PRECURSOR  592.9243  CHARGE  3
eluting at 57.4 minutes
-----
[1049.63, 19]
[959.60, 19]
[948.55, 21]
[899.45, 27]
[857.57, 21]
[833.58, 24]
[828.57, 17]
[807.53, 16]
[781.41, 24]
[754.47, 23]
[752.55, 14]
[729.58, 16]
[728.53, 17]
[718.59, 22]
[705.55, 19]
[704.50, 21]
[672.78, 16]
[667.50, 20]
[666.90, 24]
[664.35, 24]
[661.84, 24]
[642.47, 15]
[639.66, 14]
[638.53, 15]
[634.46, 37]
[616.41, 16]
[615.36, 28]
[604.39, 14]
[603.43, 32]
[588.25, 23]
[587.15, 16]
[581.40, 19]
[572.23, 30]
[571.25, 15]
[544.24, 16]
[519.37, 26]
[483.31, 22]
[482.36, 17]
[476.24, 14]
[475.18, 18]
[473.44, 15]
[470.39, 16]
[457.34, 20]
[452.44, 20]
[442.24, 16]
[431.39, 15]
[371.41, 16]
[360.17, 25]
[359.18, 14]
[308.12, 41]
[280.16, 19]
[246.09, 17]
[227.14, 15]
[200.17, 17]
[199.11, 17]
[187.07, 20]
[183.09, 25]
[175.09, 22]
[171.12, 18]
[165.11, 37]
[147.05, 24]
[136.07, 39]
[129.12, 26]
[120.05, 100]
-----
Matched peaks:
  120.05 immonium F
  129.12 y1-H2O
  147.05 y1
  280.16 a2
  308.12 b2
  360.17 y7^2
  431.39 y4
  475.18 y9^2
  544.24 y14^3
  603.43 y6
  604.39 y6 13C
  615.36 b4
  661.84 y12^2
  718.59 y7
  728.53 b5
  833.58 y8
  948.55 y9
  1049.63 y10
Best hit: FC[Carbamidomethyl]FC[Carbamidomethyl]LTDDDGDGKVK - firm
Modified residues: carbamidomethylation on C2 and carbamidomethylation on C4
Chemical formula: C75H113N19O27S2
Mass error: +0.9 ppm
Source protein: Calmodulin (TGME49_226040, A0A125YWI5)
Protein positions: 10-24
Taxon: Toxoplasma gondii
Neutral mass: 1775.751 Da
Order not shown by the fragments: G10-D11, G12-V14

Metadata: Organism(s): Toxoplasma gondii. The proteins underwent trypsin digestion. The instrument in this experiment was Orbitrap Eclipse. MS2 resolution: low (0.5 m/z tolerance).